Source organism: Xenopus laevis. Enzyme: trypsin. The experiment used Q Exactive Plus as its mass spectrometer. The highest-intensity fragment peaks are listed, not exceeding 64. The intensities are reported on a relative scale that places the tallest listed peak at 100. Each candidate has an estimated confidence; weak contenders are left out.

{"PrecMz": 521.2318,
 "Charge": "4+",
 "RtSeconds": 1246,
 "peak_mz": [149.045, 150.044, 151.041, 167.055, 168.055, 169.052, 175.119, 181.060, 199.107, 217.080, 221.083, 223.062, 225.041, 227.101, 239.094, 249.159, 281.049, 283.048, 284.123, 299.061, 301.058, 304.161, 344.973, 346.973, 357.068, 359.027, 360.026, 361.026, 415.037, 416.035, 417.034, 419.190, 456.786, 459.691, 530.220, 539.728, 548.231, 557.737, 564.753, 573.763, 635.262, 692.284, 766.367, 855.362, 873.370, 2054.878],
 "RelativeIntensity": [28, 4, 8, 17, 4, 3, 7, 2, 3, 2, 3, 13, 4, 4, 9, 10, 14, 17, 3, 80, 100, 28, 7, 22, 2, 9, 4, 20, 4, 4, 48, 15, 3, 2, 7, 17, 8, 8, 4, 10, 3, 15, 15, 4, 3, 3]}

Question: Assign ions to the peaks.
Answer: 175.119 y1 | 217.080 a2 | 304.161 y2 | 419.190 y3 | 459.691 y8++ | 530.220 y4-H2O | 548.231 y4 | 573.763 b9-H2O++ | 635.262 y5 | 692.284 y6 | 855.362 b7-H2O | 873.370 b7

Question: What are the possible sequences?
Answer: {"EDITHNYKYPEGSEDER": "secure, 99%"}

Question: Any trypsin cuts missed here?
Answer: The peptide has 1, after K8.

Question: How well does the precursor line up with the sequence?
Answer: The mass error is +0.3 ppm, as the calculated m/z is 521.2316.